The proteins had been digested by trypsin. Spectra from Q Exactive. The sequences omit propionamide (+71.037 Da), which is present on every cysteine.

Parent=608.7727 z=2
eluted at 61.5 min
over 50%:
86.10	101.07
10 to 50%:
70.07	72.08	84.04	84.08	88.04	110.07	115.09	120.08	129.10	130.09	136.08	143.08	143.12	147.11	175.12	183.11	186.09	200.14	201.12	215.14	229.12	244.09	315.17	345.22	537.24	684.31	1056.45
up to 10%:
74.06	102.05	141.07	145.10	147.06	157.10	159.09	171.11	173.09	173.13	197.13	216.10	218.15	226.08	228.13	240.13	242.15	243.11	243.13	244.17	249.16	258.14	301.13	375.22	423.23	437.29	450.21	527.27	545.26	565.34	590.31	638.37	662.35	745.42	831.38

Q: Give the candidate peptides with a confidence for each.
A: AAQDFFSTCR (99%)

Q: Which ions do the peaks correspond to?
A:
| m/z | ion |
|---|---|
| 74.06 | imm. T |
| 84.04 | imm. Q-NH3 |
| 88.04 | imm. D |
| 101.07 | imm. Q |
| 115.09 | a2 |
| 120.08 | imm. F |
| 143.08 | b2 |
| 175.12 | y1 |
| 450.21 | y3 |
| 537.24 | y4 |
| 684.31 | y5 |
| 831.38 | y6 |
| 1056.45 | y8-H2O |

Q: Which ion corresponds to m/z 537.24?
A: m/z 537.24: y4, the last 4 residues (STCR), charge 1+.

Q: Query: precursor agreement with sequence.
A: Computed m/z 608.7744, giving -2.8 ppm error.

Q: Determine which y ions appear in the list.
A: y1, y3, y4, y5 and y6.

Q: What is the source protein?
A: Uroporphyrinogen decarboxylase (UROD, P06132), residues 51 to 60.